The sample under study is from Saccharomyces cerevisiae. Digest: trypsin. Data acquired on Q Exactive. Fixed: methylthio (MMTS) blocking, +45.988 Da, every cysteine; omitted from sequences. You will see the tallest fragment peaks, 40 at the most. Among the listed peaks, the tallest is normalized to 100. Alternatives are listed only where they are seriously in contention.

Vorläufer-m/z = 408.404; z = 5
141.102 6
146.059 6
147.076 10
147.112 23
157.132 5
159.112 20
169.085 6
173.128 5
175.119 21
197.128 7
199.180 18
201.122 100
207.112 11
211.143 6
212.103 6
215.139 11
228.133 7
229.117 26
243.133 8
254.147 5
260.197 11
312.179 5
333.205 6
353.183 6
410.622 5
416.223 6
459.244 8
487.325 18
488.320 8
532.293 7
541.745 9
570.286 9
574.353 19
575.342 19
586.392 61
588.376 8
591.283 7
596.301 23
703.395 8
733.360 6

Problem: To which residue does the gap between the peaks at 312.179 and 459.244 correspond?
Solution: Difference 147.065, in line with phenylalanine (F) (residue mass 147.068).

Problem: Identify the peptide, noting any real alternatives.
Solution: QQLEALSSVDFSHHFHR [secure]

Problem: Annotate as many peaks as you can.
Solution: 175.119 y1, 312.179 y2, 353.183 b3-NH3, 459.244 y3, 541.745 y8²⁺, 570.286 b5, 591.283 y9²⁺, 596.301 y4, 733.360 y5